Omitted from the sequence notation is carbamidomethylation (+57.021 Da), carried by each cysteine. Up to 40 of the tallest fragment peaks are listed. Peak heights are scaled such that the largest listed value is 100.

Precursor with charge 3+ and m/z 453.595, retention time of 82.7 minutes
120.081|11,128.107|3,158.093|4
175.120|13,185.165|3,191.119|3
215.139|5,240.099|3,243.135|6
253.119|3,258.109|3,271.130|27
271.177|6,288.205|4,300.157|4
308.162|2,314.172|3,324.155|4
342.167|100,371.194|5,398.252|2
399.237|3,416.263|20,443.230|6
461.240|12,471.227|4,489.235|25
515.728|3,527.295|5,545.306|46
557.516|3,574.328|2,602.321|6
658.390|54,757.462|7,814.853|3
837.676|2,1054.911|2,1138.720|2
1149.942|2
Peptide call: [Acetyl]-LDAFLVLEQLR (confident, 99%)
Chemical formula: C63H103N15O18
Calculated mass: 1357.7606 Da
Intensity explained: 91%
Cleavages seen: 9 of 10
Species: Homo sapiens
Precursor neutral mass: 1357.763 Da
Annotated peaks: y(1) at 175.120 | y(2) at 288.205 | y(3) at 416.263 | y(4) at 545.306 | y(5) at 658.390 | y(6) at 757.462 | b(2) at 271.130 | b(3) at 342.167 | b(4) at 489.235 | b(5) at 602.321 | y(1)-NH3 at 158.093 | y(2)-NH3 at 271.177 | y(3)-H2O at 398.252 | y(3)-NH3 at 399.237 | y(4)-H2O at 527.295 | b(2)-H2O at 253.119 | b(3)-H2O at 324.155 | b(4)-H2O at 471.227 | a(1) at 128.107 | a(2) at 243.135 | a(3) at 314.172 | a(4) at 461.240 | a(5) at 574.328 | int. EQ-H2O at 240.099 | int. EQ at 258.109 | int. LEQ at 371.194 | immonium F at 120.081

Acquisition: Sample species: Homo sapiens. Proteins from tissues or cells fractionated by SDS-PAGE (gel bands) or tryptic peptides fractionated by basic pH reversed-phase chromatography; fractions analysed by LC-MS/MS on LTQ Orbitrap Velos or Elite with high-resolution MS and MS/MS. Conditions of this sample: clinical group: histologically normal; time: adult; material: prostate; extract: SDS-PAGE gel protein fractionation; method: gel fractionation, LTQ Orbitrap Elite; fraction: 05. Digest: trypsin. Ions fragmented via HCD.